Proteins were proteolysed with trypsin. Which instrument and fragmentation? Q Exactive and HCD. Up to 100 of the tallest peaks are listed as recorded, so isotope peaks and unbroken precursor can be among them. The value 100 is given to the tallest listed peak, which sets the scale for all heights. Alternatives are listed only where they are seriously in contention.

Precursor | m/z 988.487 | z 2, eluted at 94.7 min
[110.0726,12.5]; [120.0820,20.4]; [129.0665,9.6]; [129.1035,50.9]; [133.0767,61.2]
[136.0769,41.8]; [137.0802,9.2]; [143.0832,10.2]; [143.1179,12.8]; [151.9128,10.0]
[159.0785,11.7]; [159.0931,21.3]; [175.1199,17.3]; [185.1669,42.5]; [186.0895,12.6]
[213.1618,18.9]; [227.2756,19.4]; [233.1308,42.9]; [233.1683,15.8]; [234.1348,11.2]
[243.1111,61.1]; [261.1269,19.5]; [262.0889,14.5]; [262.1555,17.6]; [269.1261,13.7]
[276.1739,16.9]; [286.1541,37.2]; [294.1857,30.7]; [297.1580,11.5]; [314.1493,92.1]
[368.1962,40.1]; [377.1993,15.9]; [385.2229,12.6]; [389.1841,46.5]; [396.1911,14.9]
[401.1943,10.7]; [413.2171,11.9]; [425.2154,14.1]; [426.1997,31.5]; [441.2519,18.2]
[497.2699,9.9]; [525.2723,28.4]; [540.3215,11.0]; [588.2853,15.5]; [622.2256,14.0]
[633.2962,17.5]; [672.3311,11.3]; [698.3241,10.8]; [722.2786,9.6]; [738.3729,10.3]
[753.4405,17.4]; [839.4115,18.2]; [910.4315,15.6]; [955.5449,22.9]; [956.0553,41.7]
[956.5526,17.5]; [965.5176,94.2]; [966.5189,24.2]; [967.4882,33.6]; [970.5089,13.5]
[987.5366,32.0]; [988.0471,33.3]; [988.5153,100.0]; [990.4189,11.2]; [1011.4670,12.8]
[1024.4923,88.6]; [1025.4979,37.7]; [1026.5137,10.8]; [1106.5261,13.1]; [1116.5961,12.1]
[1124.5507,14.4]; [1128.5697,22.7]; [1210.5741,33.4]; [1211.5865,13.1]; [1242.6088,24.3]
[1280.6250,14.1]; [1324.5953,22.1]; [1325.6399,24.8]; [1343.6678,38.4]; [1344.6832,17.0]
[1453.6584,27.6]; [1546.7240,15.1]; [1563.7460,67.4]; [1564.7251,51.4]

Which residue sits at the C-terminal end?
Phenylalanine (F).

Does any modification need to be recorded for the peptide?
No, nothing to report.

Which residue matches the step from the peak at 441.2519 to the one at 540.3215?
A difference of 99.0696 is observed; it matches valine (V), residue mass 99.0684.

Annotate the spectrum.
F immonium 120.08
b2 129.07
Y immonium 136.08
Y immonium isotope 137.08
b3 243.11
y2-18 276.17
a4 286.15
y2 294.19
b4 314.15
a5 385.22
b5-17 396.19
b5 413.22
internal PDNV 426.20
y3 441.25
internal PDNVV 525.27
y4 540.32
b7 633.30
y11(2+) 672.33
y6 753.44
y8 965.52
y8 isotope 966.52
b10 1011.47
y9 1128.57
y10 1242.61
y11-18 1325.64
y11 1343.67
y13-17 1546.72
y13 1563.75

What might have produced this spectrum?
GANAVGYTNYPDNVVFKF
Estimated confidence: almost certain, 99%

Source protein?
Pyruvate carboxylase, mitochondrial (PC, P11498), residues 645 to 662.